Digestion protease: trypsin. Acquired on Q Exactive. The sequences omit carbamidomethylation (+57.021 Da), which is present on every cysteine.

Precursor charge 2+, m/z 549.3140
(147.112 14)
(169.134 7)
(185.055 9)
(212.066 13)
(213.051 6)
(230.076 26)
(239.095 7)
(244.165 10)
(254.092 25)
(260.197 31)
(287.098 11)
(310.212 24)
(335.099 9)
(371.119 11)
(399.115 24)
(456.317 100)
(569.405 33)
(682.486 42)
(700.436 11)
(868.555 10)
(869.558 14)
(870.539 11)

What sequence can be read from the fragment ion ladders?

Since the precursor at m/z 549.3140 has charge 2+, its neutral mass is 1096.613 Da.

Starting from water plus a proton (19.018), the y series reads from the C-terminus:
y1 147.112: +128.094 = K
y2 260.197: +113.085 = L/I
y4 456.317: +196.120 = a gap (could be P + V, in either order)
y5 569.405: +113.088 = L/I
y6 682.486: +113.081 = L/I
y(n) 868.555: +186.069 = a gap (could be W, or A + D, or E + G, in either order)
Mass difference, last y ion to MH+: 229.07 = a gap (could be D + N, in either order)

Reading the b ions from the N-terminus, with a proton (1.007) as the start:
b2 230.076: +229.069 = a gap (could be D + N, in either order)
b3 287.098: +57.022 = G

b 287.098 plus y 682.486 differs from the neutral mass plus two protons by 129.04 = E

So far the sequence reads [229.069 Da]GELL[196.120 Da]LK, with masses in place of the unread parts. Read L as L or I.

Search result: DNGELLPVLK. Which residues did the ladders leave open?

229.069 Da is DN, whose residues add up to 229.070.
196.120 Da is PV, whose residues add up to 196.121.
Calculated mass 1096.613 Da; observed 1096.613 Da.

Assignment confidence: very high, 99%
Annotation: {"147.112": "y_1 +K", "260.197": "y_2 +L", "456.317": "y_4 +PV", "569.405": "y_5 +L", "682.486": "y_6 +L", "868.555": "y_8 +GE", "230.076": "b_2 +DN", "287.098": "b_3 +G", "212.066": "b_2-H2O", "213.051": "b_2-NH3", "399.115": "b_4-NH3", "310.212": "internal LPV"}